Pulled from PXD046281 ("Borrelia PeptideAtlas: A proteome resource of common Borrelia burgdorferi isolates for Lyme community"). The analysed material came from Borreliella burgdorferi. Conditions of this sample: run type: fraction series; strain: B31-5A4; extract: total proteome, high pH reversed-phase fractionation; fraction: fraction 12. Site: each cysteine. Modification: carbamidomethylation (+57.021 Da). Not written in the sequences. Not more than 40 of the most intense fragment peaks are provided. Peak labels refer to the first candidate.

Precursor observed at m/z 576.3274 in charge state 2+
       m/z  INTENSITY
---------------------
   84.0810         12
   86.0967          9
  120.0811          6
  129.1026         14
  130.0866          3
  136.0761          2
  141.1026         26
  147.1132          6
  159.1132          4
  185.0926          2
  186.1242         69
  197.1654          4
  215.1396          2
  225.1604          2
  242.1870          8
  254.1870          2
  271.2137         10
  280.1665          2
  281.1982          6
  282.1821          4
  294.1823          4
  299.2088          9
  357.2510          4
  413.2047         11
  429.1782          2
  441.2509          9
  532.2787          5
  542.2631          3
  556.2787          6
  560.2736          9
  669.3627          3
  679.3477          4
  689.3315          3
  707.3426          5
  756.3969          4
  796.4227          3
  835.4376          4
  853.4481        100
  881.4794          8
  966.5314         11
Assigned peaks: none
Call: unknown
Neutral mass: 1150.640 Da